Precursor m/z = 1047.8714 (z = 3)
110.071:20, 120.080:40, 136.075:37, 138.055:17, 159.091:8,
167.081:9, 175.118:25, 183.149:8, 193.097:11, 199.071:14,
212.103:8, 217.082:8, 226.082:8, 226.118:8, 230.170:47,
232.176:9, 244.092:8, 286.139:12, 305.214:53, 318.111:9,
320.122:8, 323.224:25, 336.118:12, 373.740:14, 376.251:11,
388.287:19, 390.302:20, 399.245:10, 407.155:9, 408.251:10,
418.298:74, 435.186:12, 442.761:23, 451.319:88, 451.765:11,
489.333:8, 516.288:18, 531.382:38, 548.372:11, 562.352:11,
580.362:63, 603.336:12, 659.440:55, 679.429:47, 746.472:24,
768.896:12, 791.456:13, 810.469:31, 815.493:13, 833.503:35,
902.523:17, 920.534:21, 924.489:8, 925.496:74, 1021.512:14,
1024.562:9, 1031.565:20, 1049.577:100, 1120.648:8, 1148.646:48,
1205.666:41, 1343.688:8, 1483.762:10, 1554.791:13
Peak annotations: {"y1+ +K[TMTpro]": 451.319, "y2+ +E": 580.362, "y3+ +V": 679.429, "y4+ +M": 810.469, "y5+ +N[Deamidated]": 925.496, "y6+ +V": 1024.562, "y9+ +GDF": 1343.688, "b1+ +[TMTpro]-I": 418.298, "b2+ +L": 531.382, "b3+ +Q": 659.440, "b4+ +S": 746.472, "b5+ +S": 833.503, "b6+ +S": 920.534, "b7+ +E": 1049.577, "b8+ +V": 1148.646, "b9+ +G": 1205.666, "b11+ +YD": 1483.762, "b12+ +A": 1554.791, "y2-H2O+": 562.352, "b5-H2O+": 815.493, "b6-H2O+": 902.523, "b7-H2O+": 1031.565, "a1+": 390.302, "a8+": 1120.648, "internal SE-H2O": 199.071, "internal SE": 217.082, "internal EVG": 286.139, "internal DAM": 318.111, "internal GDF": 320.122, "internal GYD": 336.118, "internal GYDA": 407.155, "internal VGYD": 435.186, "F immonium": 120.080, "Y immonium": 136.075, "cleaved tag": 305.214}
Shortlist:
#1 [TMTpro]-ILQSSSEVGYDAMLGDFVN[Deamidated]MVEK[TMTpro], firm, 99%
Molecular formula: C126[13C]14H223N27[15N]4O45S2 | Precursor error: +0.5 ppm | Explained intensity: 73% | Bond coverage: 18 of 22 | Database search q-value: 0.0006 | Organism: Mus musculus | Order not fixed by the main ion series: Y10-D11, M13-L14, G15-F17

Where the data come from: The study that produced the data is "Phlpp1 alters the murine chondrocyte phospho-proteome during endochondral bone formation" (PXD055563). Species of origin: Mus musculus. Experimental condition: material: chondrocytes; extract: total protein (unenriched); fraction: 02. Digestion protease: trypsin. MS used: Orbitrap Fusion Lumos.